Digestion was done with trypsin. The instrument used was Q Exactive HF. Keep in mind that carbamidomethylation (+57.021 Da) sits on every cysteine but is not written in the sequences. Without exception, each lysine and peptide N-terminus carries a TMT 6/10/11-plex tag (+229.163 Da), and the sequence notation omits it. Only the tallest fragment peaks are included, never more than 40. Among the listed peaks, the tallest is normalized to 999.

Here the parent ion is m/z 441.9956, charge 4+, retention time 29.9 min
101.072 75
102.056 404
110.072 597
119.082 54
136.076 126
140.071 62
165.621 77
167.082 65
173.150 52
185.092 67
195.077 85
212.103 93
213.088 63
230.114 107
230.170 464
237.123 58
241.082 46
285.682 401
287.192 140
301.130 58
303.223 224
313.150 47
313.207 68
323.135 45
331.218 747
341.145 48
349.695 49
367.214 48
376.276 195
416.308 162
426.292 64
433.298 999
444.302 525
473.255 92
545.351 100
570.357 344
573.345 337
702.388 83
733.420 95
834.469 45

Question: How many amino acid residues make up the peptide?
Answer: Peptide length = 11 residues.

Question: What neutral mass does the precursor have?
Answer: It comes to 1763.953 Da, via (m/z − 1.00728) × 4.

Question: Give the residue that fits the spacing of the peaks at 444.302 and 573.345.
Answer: Gap of 129.043 observed, consistent with residue mass 129.043 for glutamate (E).

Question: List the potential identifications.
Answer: {"TLEETQTYHGK": 0.99}

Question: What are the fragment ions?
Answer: 376.276: y1, 433.298: y2, 570.357: y3, 285.682: y3^2+, 733.420: y4, 367.214: y4^2+, 834.469: y5, 331.218: b1, 444.302: b2, 573.345: b3, 702.388: b4, 473.255: y6-17^2+, 426.292: b2-18, 303.223: a1, 416.308: a2, 545.351: a3, 212.103: internal-TQ-18, 230.114: internal-TQ, 301.130: internal-YH, 101.072: immonium Q, 102.056: immonium E, 110.072: immonium H, 136.076: immonium Y, 230.170: whole tag